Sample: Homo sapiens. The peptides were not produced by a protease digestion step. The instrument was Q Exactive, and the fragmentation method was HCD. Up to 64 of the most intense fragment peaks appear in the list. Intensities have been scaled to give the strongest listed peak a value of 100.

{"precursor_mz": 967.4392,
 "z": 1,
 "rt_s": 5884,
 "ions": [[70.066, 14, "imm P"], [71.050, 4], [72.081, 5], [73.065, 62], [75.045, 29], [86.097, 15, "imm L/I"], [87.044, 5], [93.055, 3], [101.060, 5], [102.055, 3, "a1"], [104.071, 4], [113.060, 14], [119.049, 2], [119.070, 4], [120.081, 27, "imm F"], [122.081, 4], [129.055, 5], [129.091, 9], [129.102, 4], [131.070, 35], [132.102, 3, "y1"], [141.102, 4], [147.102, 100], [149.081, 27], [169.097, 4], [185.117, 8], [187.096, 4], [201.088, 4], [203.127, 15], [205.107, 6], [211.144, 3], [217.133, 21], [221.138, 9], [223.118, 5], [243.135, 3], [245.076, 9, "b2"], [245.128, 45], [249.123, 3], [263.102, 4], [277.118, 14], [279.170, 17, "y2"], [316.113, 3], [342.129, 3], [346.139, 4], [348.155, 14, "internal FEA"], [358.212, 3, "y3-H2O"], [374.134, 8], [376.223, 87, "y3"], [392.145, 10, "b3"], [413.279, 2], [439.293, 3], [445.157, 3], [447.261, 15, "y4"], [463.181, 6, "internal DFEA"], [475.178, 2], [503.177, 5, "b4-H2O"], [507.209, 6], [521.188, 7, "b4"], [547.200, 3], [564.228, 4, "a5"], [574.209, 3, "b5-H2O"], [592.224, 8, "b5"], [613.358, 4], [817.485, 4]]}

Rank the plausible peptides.
1. EDFEAPFL | 99%

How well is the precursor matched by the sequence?
Calculation gives m/z 967.4407, hence an error of -1.6 ppm.